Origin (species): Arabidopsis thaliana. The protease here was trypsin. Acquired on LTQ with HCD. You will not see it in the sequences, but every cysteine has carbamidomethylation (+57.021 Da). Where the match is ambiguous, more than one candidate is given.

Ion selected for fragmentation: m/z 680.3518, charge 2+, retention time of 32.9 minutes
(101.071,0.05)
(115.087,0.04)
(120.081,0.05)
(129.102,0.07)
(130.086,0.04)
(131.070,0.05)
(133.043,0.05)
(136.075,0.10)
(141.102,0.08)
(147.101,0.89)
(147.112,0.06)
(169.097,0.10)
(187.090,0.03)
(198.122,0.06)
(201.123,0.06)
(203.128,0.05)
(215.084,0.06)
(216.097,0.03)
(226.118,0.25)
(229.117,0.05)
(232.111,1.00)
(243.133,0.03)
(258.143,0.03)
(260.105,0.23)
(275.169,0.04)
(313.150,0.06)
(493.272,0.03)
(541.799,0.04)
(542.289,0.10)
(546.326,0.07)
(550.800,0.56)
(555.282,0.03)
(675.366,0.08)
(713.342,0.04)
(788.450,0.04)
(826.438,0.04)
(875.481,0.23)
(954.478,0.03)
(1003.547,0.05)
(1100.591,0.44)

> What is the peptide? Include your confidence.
{"CVPQSIESALQK": "almost certain, 99%"}

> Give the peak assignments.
{"Q immonium": 101.071, "y1-H2O": 129.102, "y1-NH3": 130.086, "a1": 133.043, "y1": 147.112, "internal PQ-CO": 198.122, "internal SI": 201.123, "internal QS": 216.097, "internal PQ": 226.118, "a2": 232.111, "internal IE": 243.133, "y2-NH3": 258.143, "b2": 260.105, "y2": 275.169, "internal PQS": 313.150, "y9-H2O(2+)": 493.272, "y10-H2O(2+)": 541.799, "y10-NH3(2+)": 542.289, "y5": 546.326, "y10(2+)": 550.800, "y6": 675.366, "y7": 788.450, "y8": 875.481, "y9": 1003.547, "y10": 1100.591}

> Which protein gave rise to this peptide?
Beta-ketoacyl-[acyl-carrier-protein] synthase III, chloroplastic (At1g62640, P49243), residues 305 to 316 (shared; other genes: 2).

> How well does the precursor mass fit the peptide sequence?
Since the calculated m/z is 680.3505, the error works out to +1.9 ppm.

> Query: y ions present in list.
y1, y2, y5, y6, y7, y8, y9 and y10.

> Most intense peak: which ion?
m/z 232.111: a2, the first 2 residues (CV), charge 1+, minus CO.